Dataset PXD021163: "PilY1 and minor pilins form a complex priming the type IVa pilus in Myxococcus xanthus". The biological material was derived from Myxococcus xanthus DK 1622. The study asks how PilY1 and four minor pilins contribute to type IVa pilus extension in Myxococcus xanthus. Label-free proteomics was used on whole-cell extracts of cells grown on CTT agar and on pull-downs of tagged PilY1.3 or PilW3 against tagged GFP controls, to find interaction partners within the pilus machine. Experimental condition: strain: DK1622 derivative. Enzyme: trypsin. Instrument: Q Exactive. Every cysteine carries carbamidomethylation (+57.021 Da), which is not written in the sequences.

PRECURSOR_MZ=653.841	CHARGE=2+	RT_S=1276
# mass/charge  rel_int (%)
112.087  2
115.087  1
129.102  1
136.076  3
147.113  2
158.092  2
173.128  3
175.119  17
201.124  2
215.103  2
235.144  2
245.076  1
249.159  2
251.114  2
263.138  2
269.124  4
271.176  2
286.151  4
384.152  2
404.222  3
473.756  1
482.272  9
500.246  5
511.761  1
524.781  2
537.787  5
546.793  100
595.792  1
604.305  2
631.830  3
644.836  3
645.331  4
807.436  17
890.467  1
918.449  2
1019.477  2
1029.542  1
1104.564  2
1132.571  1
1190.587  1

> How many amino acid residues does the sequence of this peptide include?
11 amino acid residues.

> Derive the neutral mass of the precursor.
With 1.00728 as the proton mass, (m/z − 1.00728) × 2 = 1305.667 Da.

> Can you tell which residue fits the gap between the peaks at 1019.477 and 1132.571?
A residue mass of 113.084, that of leucine or isoleucine (L/I), matches the observed gap of 113.094.

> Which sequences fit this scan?
VDERPGYTTIR - 99%

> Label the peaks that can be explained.
112.09 Imm-R-17, 136.08 Imm-Y, 158.09 y1-17, 175.12 y1, 215.10 b2, 245.08 DE internal, 271.18 y2-17, 286.15 ER internal, 404.22 y7(2+), 473.76 y8-17(2+), 482.27 y8(2+), 500.25 b4, 537.79 y9-18(2+), 546.79 y9(2+), 595.79 y10-17(2+), 604.31 y10(2+), 644.84 prec-18(2+), 645.33 prec-17(2+), 807.44 y7, 1019.48 b9, 1104.56 a10, 1132.57 b10, 1190.59 y10-17

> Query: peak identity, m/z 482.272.
m/z 482.272 is labelled y8(2+), which refers to the last 8 residues (RPGYTTIR), charge 2+.